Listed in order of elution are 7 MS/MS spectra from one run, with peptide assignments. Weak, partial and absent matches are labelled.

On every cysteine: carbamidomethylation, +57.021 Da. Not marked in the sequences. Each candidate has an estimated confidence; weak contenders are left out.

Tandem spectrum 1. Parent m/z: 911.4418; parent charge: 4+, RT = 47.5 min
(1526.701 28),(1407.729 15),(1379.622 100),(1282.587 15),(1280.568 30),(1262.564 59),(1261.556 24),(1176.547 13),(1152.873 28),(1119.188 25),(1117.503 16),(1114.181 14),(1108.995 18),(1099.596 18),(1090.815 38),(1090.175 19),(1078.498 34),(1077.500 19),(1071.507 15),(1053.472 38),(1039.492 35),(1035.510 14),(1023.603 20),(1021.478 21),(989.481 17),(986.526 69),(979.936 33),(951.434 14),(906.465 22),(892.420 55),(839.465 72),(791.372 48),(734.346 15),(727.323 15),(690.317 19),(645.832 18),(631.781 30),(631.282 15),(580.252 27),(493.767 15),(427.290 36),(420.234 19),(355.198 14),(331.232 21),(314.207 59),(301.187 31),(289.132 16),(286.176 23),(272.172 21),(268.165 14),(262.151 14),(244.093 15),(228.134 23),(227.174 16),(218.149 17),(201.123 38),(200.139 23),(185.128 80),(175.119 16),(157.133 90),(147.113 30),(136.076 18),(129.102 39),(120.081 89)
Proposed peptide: LATSGANFARAFTVQFGSCKFPENFTGCQDLAK isolated at M+2, probability 0.99
Mods: only the fixed ones
Matched peaks:
(1526.701 28) y13,(1407.729 15) b14,(1379.622 100) y12,(1282.587 15) y11,(1280.568 30) unknown,(1262.564 59) unknown,(1261.556 24) unknown,(1176.547 13) y32+++,(1152.873 28) y31+++,(1119.188 25) y30+++,(1117.503 16) y19++,(1114.181 14) unknown,(1108.995 18) y19-NH3++,(1099.596 18) unknown,(1090.815 38) unknown,(1090.175 19) y29+++,(1078.498 34) unknown,(1077.500 19) unknown,(1071.507 15) unknown,(1053.472 38) y18++,(1039.492 35) y9,(1035.510 14) unknown,(1023.603 20) unknown,(1021.478 21) y9-H2O,(989.481 17) unknown,(986.526 69) unknown,(979.936 33) y17++,(951.434 14) y16++,(906.465 22) unknown,(892.420 55) y8,(839.465 72) unknown,(791.372 48) y7,(734.346 15) y6,(727.323 15) unknown,(690.317 19) y12++,(645.832 18) b13-H2O++,(631.781 30) unknown,(631.282 15) unknown,(580.252 27) unknown,(493.767 15) unknown,(427.290 36) unknown,(420.234 19) unknown,(355.198 14) b4-H2O,(331.232 21) y3,(314.207 59) y3-NH3,(301.187 31) unknown,(289.132 16) internal CK,(286.176 23) b3,(272.172 21) unknown,(268.165 14) b3-H2O,(262.151 14) unknown,(244.093 15) internal EN,(228.134 23) internal VQ,(227.174 16) unknown,(218.149 17) y2,(201.123 38) y2-NH3,(200.139 23) y2-H2O,(185.128 80) b2,(175.119 16) unknown,(157.133 90) a2,(147.113 30) y1,(136.076 18) unknown,(129.102 39) y1-H2O,(120.081 89) imm F

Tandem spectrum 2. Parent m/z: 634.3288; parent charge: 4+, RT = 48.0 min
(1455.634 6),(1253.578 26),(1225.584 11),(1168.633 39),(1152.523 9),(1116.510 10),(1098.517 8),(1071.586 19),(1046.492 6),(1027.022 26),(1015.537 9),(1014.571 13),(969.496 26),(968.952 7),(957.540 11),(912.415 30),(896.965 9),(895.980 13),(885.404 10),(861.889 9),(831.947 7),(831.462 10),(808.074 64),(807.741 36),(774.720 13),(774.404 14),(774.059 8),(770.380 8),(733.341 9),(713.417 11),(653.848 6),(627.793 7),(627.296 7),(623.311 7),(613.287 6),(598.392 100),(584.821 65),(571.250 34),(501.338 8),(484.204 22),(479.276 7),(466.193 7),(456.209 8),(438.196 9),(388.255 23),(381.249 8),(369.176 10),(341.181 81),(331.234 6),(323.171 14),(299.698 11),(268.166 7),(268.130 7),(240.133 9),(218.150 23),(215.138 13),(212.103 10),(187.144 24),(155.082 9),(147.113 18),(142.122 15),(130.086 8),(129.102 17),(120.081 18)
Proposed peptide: ITN[Ammonia-loss]GLDFEDKLHPGGPFDPLGLAK, probability 0.70
Matched peaks:
(1455.634 6) unknown,(1253.578 26) unknown,(1225.584 11) unknown,(1168.633 39) y12,(1152.523 9) unknown,(1116.510 10) b10,(1098.517 8) b10-H2O,(1071.586 19) y11,(1046.492 6) unknown,(1027.022 26) y19++,(1015.537 9) unknown,(1014.571 13) y10,(969.496 26) y18++,(968.952 7) b18++,(957.540 11) y9,(912.415 30) unknown,(896.965 9) unknown,(895.980 13) y17++,(885.404 10) unknown,(861.889 9) unknown,(831.947 7) unknown,(831.462 10) y16++,(808.074 64) y23+++ isotope,(807.741 36) y23+++,(774.720 13) unknown,(774.404 14) unknown,(774.059 8) y22+++,(770.380 8) unknown,(733.341 9) unknown,(713.417 11) y7,(653.848 6) unknown,(627.793 7) unknown,(627.296 7) unknown,(623.311 7) unknown,(613.287 6) unknown,(598.392 100) y6,(584.821 65) y12++,(571.250 34) internal PGGPFD,(501.338 8) y5,(484.204 22) unknown,(479.276 7) y9++,(466.193 7) unknown,(456.209 8) unknown,(438.196 9) unknown,(388.255 23) y4,(381.249 8) internal PLGL,(369.176 10) b4,(341.181 81) a4,(331.234 6) y3,(323.171 14) unknown,(299.698 11) y6++,(268.166 7) internal PLG,(268.130 7) internal N[Ammonia-loss]GL,(240.133 9) unknown,(218.150 23) y2,(215.138 13) b2,(212.103 10) internal PGG,(187.144 24) a2,(155.082 9) internal PG,(147.113 18) y1,(142.122 15) unknown,(130.086 8) y1-NH3,(129.102 17) y1-H2O,(120.081 18) imm F

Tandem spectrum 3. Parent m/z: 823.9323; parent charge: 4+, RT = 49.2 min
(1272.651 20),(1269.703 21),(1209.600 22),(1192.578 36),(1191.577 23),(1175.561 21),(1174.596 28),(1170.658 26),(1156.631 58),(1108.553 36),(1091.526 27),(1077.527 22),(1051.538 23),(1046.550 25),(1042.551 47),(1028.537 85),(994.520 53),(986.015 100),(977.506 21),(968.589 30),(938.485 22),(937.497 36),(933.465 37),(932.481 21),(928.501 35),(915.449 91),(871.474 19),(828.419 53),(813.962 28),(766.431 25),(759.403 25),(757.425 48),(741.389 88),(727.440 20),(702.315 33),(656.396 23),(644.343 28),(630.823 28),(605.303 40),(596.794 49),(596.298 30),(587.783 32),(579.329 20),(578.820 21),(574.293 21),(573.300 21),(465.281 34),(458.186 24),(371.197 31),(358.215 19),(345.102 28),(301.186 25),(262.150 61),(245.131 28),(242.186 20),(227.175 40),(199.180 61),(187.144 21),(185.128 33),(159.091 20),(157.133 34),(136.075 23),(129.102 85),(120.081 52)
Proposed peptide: IITHPNFNGNTLDNDIMLIKLSSPATLN[Ammonia-loss]SR, probability 0.70
Matched peaks:
(1272.651 20) unknown,(1269.703 21) y12,(1209.600 22) b11,(1192.578 36) b11-NH3,(1191.577 23) b11-H2O,(1175.561 21) unknown,(1174.596 28) unknown,(1170.658 26) unknown,(1156.631 58) y11,(1108.553 36) b10,(1091.526 27) b10-NH3,(1077.527 22) unknown,(1051.538 23) unknown,(1046.550 25) unknown,(1042.551 47) y19++,(1028.537 85) y10,(994.520 53) b9,(986.015 100) y18++,(977.506 21) y18-NH3++,(968.589 30) unknown,(938.485 22) unknown,(937.497 36) b8,(933.465 37) unknown,(932.481 21) unknown,(928.501 35) y17++,(915.449 91) y9,(871.474 19) y16++,(828.419 53) y8,(813.962 28) y15++,(766.431 25) unknown,(759.403 25) unknown,(757.425 48) y14++,(741.389 88) y7,(727.440 20) unknown,(702.315 33) unknown,(656.396 23) unknown,(644.343 28) y6,(630.823 28) unknown,(605.303 40) b11++,(596.794 49) b11-NH3++,(596.298 30) b11-H2O++,(587.783 32) unknown,(579.329 20) unknown,(578.820 21) y11++,(574.293 21) unknown,(573.300 21) y5,(465.281 34) b4,(458.186 24) internal LDND,(371.197 31) y7++,(358.215 19) internal IML,(345.102 28) internal DND,(301.186 25) unknown,(262.150 61) y2,(245.131 28) internal IM,(242.186 20) internal IK,(227.175 40) b2,(199.180 61) a2,(187.144 21) unknown,(185.128 33) unknown,(159.091 20) unknown,(157.133 34) unknown,(136.075 23) unknown,(129.102 85) unknown,(120.081 52) imm F

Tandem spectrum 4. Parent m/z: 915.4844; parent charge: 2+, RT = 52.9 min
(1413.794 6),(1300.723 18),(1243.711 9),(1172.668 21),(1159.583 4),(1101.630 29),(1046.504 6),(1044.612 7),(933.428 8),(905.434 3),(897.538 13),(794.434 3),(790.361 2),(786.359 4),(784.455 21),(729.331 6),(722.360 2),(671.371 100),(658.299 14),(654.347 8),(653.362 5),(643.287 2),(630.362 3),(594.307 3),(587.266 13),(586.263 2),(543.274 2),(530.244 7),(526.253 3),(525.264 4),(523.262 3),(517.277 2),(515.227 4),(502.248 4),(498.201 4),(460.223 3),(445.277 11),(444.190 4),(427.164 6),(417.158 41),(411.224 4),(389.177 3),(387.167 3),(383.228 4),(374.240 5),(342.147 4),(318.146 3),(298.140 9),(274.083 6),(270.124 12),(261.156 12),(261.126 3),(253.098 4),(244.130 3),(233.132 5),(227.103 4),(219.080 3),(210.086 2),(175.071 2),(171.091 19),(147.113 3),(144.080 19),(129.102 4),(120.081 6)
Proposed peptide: [Formyl]-WAMLGAAGFIIPEALNK, probability 0.90
Mods: formylation on the N-terminus | Precursor mass error: -0.2 ppm
Matched peaks:
(1413.794 6) y14,(1300.723 18) y13,(1243.711 9) y12,(1172.668 21) y11,(1159.583 4) b11,(1101.630 29) y10,(1046.504 6) b10,(1044.612 7) y9,(933.428 8) b9,(905.434 3) a9,(897.538 13) y8,(794.434 3) unknown,(790.361 2) unknown,(786.359 4) b8,(784.455 21) y7,(729.331 6) b7,(722.360 2) unknown,(671.371 100) y6,(658.299 14) b6,(654.347 8) y6-NH3,(653.362 5) y6-H2O,(643.287 2) unknown,(630.362 3) unknown,(594.307 3) unknown,(587.266 13) b5,(586.263 2) unknown,(543.274 2) unknown,(530.244 7) b4,(526.253 3) unknown,(525.264 4) internal PEALN,(523.262 3) unknown,(517.277 2) unknown,(515.227 4) unknown,(502.248 4) a4,(498.201 4) unknown,(460.223 3) unknown,(445.277 11) y4,(444.190 4) unknown,(427.164 6) unknown,(417.158 41) b3,(411.224 4) internal IPEA,(389.177 3) unknown,(387.167 3) unknown,(383.228 4) unknown,(374.240 5) y3,(342.147 4) unknown,(318.146 3) unknown,(298.140 9) internal PEA,(274.083 6) unknown,(270.124 12) unknown,(261.156 12) y2,(261.126 3) unknown,(253.098 4) unknown,(244.130 3) y2-NH3,(233.132 5) unknown,(227.103 4) internal PE,(219.080 3) unknown,(210.086 2) unknown,(175.071 2) unknown,(171.091 19) unknown,(147.113 3) y1,(144.080 19) unknown,(129.102 4) y1-H2O,(120.081 6) imm F

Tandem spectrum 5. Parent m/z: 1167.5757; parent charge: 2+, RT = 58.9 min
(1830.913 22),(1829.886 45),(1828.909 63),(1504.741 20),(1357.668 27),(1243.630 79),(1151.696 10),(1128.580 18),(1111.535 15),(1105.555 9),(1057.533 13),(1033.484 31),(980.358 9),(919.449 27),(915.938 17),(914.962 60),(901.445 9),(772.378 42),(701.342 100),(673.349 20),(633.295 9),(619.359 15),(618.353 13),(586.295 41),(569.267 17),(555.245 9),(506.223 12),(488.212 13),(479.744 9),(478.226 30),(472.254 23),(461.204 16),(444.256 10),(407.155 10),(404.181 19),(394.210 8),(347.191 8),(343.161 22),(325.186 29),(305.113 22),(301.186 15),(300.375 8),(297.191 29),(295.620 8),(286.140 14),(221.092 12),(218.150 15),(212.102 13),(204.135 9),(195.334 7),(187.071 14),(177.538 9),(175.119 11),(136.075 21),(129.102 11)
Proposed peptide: GEVGYPGGIFNPLNFAPT[Formyl]QEAK, probability 0.85
Mods: formylation on T18 | Precursor mass error: +1.7 ppm
Matched peaks:
(1830.913 22) unknown,(1829.886 45) unknown,(1828.909 63) y17,(1504.741 20) y13,(1357.668 27) y12,(1243.630 79) y11,(1151.696 10) unknown,(1128.580 18) y10-H2O,(1111.535 15) unknown,(1105.555 9) unknown,(1057.533 13) unknown,(1033.484 31) y9,(980.358 9) unknown,(919.449 27) y8,(915.938 17) unknown,(914.962 60) y17++,(901.445 9) y8-H2O,(772.378 42) y7,(701.342 100) y6,(673.349 20) unknown,(633.295 9) unknown,(619.359 15) unknown,(618.353 13) unknown,(586.295 41) internal PGGIFN,(569.267 17) unknown,(555.245 9) unknown,(506.223 12) b5,(488.212 13) b5-H2O,(479.744 9) unknown,(478.226 30) a5,(472.254 23) internal IFNP,(461.204 16) unknown,(444.256 10) unknown,(407.155 10) unknown,(404.181 19) unknown,(394.210 8) unknown,(347.191 8) y3,(343.161 22) b4,(325.186 29) internal NPL,(305.113 22) unknown,(301.186 15) unknown,(300.375 8) unknown,(297.191 29) unknown,(295.620 8) unknown,(286.140 14) b3,(221.092 12) internal GY,(218.150 15) y2,(212.102 13) internal NP,(204.135 9) unknown,(195.334 7) unknown,(187.071 14) b2,(177.538 9) unknown,(175.119 11) unknown,(136.075 21) imm Y,(129.102 11) y1-H2O

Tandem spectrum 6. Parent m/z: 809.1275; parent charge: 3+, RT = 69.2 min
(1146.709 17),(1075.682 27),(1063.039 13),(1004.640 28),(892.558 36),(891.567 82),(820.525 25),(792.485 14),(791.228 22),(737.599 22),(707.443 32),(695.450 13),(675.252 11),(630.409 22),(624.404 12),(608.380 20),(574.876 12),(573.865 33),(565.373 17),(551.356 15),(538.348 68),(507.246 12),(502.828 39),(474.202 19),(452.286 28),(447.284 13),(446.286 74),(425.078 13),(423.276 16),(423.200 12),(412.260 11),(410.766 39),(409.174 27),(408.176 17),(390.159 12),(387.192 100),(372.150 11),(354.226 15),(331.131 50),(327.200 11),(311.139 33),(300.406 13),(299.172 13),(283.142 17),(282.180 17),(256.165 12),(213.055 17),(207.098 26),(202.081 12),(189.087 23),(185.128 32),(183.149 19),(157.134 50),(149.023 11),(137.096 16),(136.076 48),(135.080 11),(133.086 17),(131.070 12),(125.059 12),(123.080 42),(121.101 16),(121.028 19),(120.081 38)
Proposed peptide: ALPIGIAVGVLALAALYFYVNSTS isolated at M+2, probability 0.90
Mods: none
Matched peaks:
(1146.709 17) unknown,(1075.682 27) b12,(1063.039 13) unknown,(1004.640 28) b11,(892.558 36) unknown,(891.567 82) b10,(820.525 25) unknown,(792.485 14) b9,(791.228 22) unknown,(737.599 22) unknown,(707.443 32) unknown,(695.450 13) unknown,(675.252 11) unknown,(630.409 22) unknown,(624.404 12) unknown,(608.380 20) unknown,(574.876 12) unknown,(573.865 33) unknown,(565.373 17) b6,(551.356 15) internal PIGIAV,(538.348 68) unknown,(507.246 12) y5,(502.828 39) unknown,(474.202 19) internal YFY,(452.286 28) b5,(447.284 13) unknown,(446.286 74) unknown,(425.078 13) unknown,(423.276 16) unknown,(423.200 12) unknown,(412.260 11) unknown,(410.766 39) unknown,(409.174 27) unknown,(408.176 17) y4,(390.159 12) y4-H2O,(387.192 100) unknown,(372.150 11) unknown,(354.226 15) unknown,(331.131 50) unknown,(327.200 11) internal AVGV,(311.139 33) unknown,(300.406 13) unknown,(299.172 13) unknown,(283.142 17) unknown,(282.180 17) b3,(256.165 12) internal VGV,(213.055 17) unknown,(207.098 26) y2,(202.081 12) unknown,(189.087 23) y2-H2O,(185.128 32) b2,(183.149 19) unknown,(157.134 50) a2,(149.023 11) unknown,(137.096 16) unknown,(136.076 48) imm Y,(135.080 11) unknown,(133.086 17) unknown,(131.070 12) unknown,(125.059 12) unknown,(123.080 42) unknown,(121.101 16) unknown,(121.028 19) unknown,(120.081 38) imm F

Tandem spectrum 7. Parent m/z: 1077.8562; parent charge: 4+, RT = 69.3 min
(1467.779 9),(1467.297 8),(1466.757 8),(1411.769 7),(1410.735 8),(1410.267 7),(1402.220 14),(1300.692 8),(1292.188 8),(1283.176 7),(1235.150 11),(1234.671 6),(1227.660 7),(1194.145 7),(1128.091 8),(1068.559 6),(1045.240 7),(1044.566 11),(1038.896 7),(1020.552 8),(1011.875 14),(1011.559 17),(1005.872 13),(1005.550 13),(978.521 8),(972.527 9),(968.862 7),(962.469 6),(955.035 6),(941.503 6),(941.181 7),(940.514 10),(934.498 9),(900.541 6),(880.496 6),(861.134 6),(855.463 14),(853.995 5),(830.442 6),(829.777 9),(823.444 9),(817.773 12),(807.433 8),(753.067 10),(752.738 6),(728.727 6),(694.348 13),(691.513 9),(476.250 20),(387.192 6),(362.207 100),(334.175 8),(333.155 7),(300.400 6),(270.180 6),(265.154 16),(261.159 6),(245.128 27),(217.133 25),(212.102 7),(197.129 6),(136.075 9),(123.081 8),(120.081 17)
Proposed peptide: QPEAEGKIRGTLLLSLAFM[Oxidation]EALTIYGLVVALALLFANPFV isolated at M+3, probability 0.50
Matched peaks:
(1467.779 9) unknown,(1467.297 8) unknown,(1466.757 8) unknown,(1411.769 7) unknown,(1410.735 8) unknown,(1410.267 7) b26++,(1402.220 14) unknown,(1300.692 8) unknown,(1292.188 8) unknown,(1283.176 7) unknown,(1235.150 11) b23-NH3++,(1234.671 6) b23-H2O++,(1227.660 7) unknown,(1194.145 7) unknown,(1128.091 8) b21-NH3++,(1068.559 6) unknown,(1045.240 7) unknown,(1044.566 11) unknown,(1038.896 7) unknown,(1020.552 8) unknown,(1011.875 14) unknown,(1011.559 17) unknown,(1005.872 13) unknown,(1005.550 13) unknown,(978.521 8) unknown,(972.527 9) unknown,(968.862 7) unknown,(962.469 6) unknown,(955.035 6) unknown,(941.503 6) unknown,(941.181 7) unknown,(940.514 10) b26+++,(934.498 9) unknown,(900.541 6) unknown,(880.496 6) b17-H2O++,(861.134 6) unknown,(855.463 14) unknown,(853.995 5) b16++,(830.442 6) unknown,(829.777 9) unknown,(823.444 9) unknown,(817.773 12) unknown,(807.433 8) y7,(753.067 10) unknown,(752.738 6) unknown,(728.727 6) unknown,(694.348 13) y6,(691.513 9) unknown,(476.250 20) y4,(387.192 6) unknown,(362.207 100) y3,(334.175 8) internal IYG,(333.155 7) internal FAN,(300.400 6) unknown,(270.180 6) internal GLV,(265.154 16) y2,(261.159 6) unknown,(245.128 27) unknown,(217.133 25) unknown,(212.102 7) unknown,(197.129 6) unknown,(136.075 9) imm Y,(123.081 8) unknown,(120.081 17) imm F

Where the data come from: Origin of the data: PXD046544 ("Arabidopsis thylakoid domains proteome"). Species of origin: Arabidopsis thaliana. Enzyme used for proteolysis: trypsin. Fragmentation was carried out by HCD, with Q Exactive as the instrument.